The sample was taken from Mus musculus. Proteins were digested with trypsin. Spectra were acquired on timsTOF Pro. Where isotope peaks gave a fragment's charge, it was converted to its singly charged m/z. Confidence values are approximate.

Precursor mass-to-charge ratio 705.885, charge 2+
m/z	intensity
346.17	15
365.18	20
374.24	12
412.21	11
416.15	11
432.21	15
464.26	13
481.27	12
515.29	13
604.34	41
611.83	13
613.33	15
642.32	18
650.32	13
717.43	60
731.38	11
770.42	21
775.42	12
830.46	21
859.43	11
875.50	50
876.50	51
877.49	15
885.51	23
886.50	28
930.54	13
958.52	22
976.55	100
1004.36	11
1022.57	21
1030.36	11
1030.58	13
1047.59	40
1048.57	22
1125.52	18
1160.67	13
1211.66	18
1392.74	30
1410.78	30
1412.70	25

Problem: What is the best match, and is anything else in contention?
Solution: YSLATGTITSLQR
Posterior probability: 0.99

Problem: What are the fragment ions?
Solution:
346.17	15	b3-H2O
365.18	20	?
374.24	12	?
412.21	11	?
416.15	11	?
432.21	15	?
464.26	13	?
481.27	12	?
515.29	13	y10-H2O^2
604.34	41	y5
611.83	13	?
613.33	15	?
642.32	18	?
650.32	13	?
717.43	60	y6
731.38	11	?
770.42	21	?
775.42	12	?
830.46	21	?
859.43	11	?
875.50	50	y8
876.50	51	y8 iso1
877.49	15	?
885.51	23	?
886.50	28	?
930.54	13	?
958.52	22	?
976.55	100	y9
1004.36	11	?
1022.57	21	?
1030.36	11	?
1030.58	13	?
1047.59	40	y10
1048.57	22	?
1125.52	18	?
1160.67	13	y11
1211.66	18	?
1392.74	30	?
1410.78	30	?
1412.70	25	?